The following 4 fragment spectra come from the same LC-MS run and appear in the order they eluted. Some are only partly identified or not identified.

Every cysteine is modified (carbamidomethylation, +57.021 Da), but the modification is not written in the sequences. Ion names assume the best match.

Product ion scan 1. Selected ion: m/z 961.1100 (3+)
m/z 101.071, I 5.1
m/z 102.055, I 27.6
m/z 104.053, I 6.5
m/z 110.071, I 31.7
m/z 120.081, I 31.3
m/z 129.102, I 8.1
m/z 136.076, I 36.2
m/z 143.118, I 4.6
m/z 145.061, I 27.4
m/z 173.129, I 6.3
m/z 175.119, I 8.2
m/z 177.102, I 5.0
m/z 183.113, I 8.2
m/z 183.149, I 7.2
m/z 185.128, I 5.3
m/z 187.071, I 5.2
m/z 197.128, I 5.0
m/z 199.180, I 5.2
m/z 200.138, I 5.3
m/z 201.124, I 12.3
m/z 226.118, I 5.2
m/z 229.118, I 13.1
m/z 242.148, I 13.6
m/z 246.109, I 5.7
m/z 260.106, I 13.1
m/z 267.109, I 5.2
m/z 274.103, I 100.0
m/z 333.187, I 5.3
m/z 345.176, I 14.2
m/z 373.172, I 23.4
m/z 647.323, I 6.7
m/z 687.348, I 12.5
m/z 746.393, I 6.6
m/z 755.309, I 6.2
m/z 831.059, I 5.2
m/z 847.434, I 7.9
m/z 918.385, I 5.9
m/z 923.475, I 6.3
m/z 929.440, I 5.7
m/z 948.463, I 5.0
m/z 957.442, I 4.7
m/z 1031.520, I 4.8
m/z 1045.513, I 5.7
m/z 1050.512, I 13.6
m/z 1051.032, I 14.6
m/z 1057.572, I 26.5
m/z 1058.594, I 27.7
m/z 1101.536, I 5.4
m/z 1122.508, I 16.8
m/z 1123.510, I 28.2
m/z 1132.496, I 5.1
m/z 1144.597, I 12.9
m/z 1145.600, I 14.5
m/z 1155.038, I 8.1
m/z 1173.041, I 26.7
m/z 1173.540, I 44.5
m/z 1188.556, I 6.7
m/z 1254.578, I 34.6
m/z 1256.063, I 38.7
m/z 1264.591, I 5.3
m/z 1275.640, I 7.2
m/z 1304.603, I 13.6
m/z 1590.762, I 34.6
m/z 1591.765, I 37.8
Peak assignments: 175.119 y1 | 333.187 y3 | 647.323 y5 | 746.393 y6 | 847.434 y7 | 1057.572 y9 | 1144.597 y10 | 1275.640 y11 | 1590.762 y14 | 1122.508 y19++ | 1173.041 y20++ | 1254.578 y21++ | 145.061 b2 | 274.103 b3 | 373.172 b4 | 246.109 a3 | 345.176 a4 | 173.129 internal TV-CO | 183.113 internal TV-H2O | 187.071 internal GE | 201.124 internal TV | 229.118 internal EV | 267.109 internal EH | 101.071 imm Q | 102.055 imm E | 104.053 imm M | 110.071 imm H | 136.076 imm Y | 1145.600 y10 isotope | 1173.540 y20++ isotope | 1591.765 y14 isotope
ID: SGEVYTCQVEHPSMMSPLTVQWSAR selected as M+1 - 90%
Mods: only the fixed ones

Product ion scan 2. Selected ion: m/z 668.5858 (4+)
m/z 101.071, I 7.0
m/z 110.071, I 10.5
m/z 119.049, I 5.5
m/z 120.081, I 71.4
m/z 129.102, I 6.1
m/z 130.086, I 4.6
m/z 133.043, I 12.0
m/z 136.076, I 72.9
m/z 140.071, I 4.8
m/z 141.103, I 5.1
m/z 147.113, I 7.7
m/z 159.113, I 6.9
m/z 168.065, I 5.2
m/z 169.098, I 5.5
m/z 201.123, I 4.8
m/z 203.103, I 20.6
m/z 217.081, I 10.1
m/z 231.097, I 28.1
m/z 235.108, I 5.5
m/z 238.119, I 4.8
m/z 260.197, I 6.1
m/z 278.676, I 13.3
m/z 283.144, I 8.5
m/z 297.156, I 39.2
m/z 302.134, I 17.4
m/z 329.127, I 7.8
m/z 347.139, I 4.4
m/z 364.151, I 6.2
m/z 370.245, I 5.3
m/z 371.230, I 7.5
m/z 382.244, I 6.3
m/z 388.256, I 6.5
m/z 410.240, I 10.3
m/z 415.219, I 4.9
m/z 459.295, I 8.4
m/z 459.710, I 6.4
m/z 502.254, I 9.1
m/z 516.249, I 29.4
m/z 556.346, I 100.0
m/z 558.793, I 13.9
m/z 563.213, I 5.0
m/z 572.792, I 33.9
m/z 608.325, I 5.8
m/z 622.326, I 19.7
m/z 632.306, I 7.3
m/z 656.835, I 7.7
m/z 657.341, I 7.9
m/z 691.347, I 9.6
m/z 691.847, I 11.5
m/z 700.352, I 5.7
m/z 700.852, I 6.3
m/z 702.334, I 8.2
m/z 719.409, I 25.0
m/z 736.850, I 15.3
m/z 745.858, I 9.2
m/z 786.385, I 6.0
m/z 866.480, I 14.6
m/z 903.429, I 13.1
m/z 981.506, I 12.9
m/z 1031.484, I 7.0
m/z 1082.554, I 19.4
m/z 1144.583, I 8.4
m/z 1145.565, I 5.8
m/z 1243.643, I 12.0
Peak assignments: 147.113 y1 | 260.197 y2 | 388.256 y3 | 459.295 y4 | 556.346 y5 | 278.676 y5++ | 719.409 y6 | 866.480 y7 | 981.506 y8 | 1082.554 y9 | 231.097 b2 | 302.134 b3 | 415.219 b4 | 459.710 b8++ | 1031.484 b9 | 516.249 b9++ | 1144.583 b10 | 572.792 b10++ | 1243.643 b11 | 622.326 b11++ | 702.334 b12++ | 745.858 b13++ | 903.429 b16++ | 129.102 y1-H2O | 130.086 y1-NH3 | 370.245 y3-H2O | 371.230 y3-NH3 | 736.850 b13-H2O++ | 786.385 b14-H2O++ | 203.103 a2 | 141.103 internal PA-CO | 169.098 internal PA | 201.123 internal VT | 217.081 internal TD | 297.156 internal PAQ | 329.127 internal VCS-H2O | 347.139 internal VCS | 364.151 internal TDF | 410.240 internal PAQI | 502.254 internal LNHH | 101.071 imm Q | 110.071 imm H | 120.081 imm F | 133.043 imm C(cam) | 136.076 imm Y
ID: TEALNHHN[+0.9840]LLVCSVTDFYPAQIK - 50%; or TEALN[+0.9840]HHNLLVCSVTDFYPAQIK - 50%
Same sequence; the site is what is uncertain.

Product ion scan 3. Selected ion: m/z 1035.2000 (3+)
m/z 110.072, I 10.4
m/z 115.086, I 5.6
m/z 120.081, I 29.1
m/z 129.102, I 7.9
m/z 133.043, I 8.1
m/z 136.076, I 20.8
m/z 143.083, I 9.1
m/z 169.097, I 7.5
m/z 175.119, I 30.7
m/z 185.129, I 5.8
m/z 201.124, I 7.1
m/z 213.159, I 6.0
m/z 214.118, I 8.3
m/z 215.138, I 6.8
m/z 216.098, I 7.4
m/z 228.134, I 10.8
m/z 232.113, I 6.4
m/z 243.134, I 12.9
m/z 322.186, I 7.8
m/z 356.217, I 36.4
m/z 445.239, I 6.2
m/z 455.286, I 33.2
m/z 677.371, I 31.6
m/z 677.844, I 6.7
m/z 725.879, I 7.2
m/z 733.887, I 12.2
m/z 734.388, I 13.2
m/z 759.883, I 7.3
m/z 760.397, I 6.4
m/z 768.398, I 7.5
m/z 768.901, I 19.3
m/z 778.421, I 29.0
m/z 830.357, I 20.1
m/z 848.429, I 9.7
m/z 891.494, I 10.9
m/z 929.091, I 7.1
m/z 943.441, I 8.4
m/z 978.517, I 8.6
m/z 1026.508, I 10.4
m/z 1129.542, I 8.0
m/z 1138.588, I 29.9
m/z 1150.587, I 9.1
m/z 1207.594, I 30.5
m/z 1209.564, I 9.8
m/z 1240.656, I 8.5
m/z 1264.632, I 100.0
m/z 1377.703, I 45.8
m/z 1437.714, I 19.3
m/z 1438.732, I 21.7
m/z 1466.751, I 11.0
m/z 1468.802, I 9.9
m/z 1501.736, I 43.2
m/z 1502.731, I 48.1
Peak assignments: 175.119 y1 | 322.186 y2 | 677.371 y6 | 778.421 y7 | 891.494 y8 | 978.517 y9 | 1150.587 y11 | 1207.594 y12 | 1264.632 y13 | 1377.703 y14 | 143.083 b2 | 214.118 b3 | 1138.588 b11 | 1466.751 b14 | 733.887 b14++ | 760.397 y7-H2O | 115.086 a2 | 201.124 internal SL | 213.159 internal LV | 215.138 internal IT | 216.098 internal TN | 228.134 internal NL | 110.072 imm H | 120.081 imm F | 133.043 imm C(cam) | 136.076 imm Y | 734.388 b14++ isotope
ID: AAAYNLVQHGITNLCVIGGDGSLTGANIFR selected as M+1 - 75%

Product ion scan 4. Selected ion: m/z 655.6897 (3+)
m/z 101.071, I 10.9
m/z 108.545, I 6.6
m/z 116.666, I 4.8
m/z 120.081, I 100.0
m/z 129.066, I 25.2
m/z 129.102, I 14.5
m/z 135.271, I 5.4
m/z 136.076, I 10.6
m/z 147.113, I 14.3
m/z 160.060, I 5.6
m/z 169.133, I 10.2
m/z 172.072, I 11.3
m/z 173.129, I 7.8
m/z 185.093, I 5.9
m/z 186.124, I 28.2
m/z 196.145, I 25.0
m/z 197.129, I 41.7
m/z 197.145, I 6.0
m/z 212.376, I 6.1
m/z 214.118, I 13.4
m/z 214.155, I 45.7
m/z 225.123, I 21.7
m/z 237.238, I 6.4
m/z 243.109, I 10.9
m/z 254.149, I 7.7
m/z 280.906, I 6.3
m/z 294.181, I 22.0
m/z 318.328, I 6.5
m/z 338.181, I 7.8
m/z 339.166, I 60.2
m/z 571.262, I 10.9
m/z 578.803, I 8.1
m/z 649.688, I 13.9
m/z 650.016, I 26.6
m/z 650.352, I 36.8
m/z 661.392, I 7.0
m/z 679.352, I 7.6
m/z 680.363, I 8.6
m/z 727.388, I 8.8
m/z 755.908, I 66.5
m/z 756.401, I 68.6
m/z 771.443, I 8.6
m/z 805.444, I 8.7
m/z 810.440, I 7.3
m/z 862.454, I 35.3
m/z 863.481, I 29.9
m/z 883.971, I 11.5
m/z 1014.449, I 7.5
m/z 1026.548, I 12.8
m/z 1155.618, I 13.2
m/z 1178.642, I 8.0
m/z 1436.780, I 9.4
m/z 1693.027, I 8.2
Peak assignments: 147.113 y1 | 294.181 y2 | 1155.618 y9 | 727.388 y12++ | 755.908 y13++ | 805.444 y14++ | 862.454 y15++ | 810.440 b8 | 129.102 y1-H2O | 1436.780 y12-NH3 | 225.123 b2-NH3 | 338.181 b3-H2O | 339.166 b3-NH3 | 679.352 b7-H2O | 101.071 a1 | 214.155 a2 | 649.688 parent-H2O+++ | 650.016 parent-NH3+++ | 172.072 internal GN | 186.124 internal NV-CO | 214.118 internal NV | 243.109 internal GNA | 120.081 imm F | 136.076 imm Y | 650.352 parent-NH3+++ isotope
ID: QINVGNALEYVSRNIFK - 90%
Mods: none
Precursor error: -0.4 ppm

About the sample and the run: Sampled organism(s): Homo sapiens. Conditions of this sample: material: formalin-fixed paraffin-embedded tumor tissue; clinical group: diffuse large B-cell lymphoma; mixed: patient tumor and super-SILAC cell line standard; extract: tryptic peptides, strong anion exchange fractionation. The proteins were cleaved with trypsin. Ions fragmented via HCD.